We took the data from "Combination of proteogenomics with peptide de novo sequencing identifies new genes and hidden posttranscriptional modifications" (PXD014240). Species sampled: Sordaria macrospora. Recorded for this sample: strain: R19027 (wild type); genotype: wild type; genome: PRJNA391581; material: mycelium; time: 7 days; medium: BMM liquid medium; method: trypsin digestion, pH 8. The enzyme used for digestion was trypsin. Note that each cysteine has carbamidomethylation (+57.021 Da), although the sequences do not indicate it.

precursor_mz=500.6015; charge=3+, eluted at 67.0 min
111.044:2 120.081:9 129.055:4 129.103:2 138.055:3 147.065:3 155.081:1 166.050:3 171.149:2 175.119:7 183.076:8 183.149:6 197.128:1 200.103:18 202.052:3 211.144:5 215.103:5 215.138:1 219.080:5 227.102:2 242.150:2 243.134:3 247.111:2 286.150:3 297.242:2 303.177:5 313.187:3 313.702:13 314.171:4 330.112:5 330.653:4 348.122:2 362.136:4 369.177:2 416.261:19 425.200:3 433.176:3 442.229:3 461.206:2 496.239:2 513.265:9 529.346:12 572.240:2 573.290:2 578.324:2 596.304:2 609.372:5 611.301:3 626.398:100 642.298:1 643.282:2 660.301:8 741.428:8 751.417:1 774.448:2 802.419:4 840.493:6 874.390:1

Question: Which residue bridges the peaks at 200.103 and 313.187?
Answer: Subtraction gives 113.084, which matches the residue mass of leucine or isoleucine (L/I) (113.084).

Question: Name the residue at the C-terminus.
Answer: R (arginine).

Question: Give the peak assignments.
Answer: 175.119 = y1 | 303.177 = y2 | 416.261 = y3 | 529.346 = y4 | 626.398 = y5 | 313.702 = y5++ | 741.428 = y6 | 840.493 = y7 | 200.103 = b2 | 313.187 = b3 | 442.229 = b4 | 513.265 = b5 | 660.301 = b6 | 874.390 = b8 | 286.150 = y2-NH3 | 609.372 = y5-NH3 | 183.076 = b2-NH3 | 425.200 = b4-NH3 | 496.239 = b5-NH3 | 596.304 = b6-CH4SO | 183.149 = internal-PL-CO | 211.144 = internal-PL | 215.103 = internal-VD | 215.138 = internal-LE-CO | 219.080 = internal-AM[+15.9949] | 242.150 = internal-QL | 243.134 = internal-LE | 247.111 = internal-M[+15.9949]V | 314.171 = internal-LEA | 330.112 = internal-EAM[+15.9949]-H2O | 348.122 = internal-EAM[+15.9949] | 362.136 = internal-M[+15.9949]VD | 433.176 = internal-AM[+15.9949]VD | 461.206 = internal-LEAM[+15.9949]

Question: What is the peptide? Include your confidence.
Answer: {"AQLEAM[+15.9949]VDPLIQR": 0.99}

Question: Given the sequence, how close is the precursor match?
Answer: The calculated m/z comes out at 500.6011, for an error of +0.9 ppm.

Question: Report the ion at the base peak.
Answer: m/z 626.398 = y5; the last 5 residues (PLIQR), charge 1+.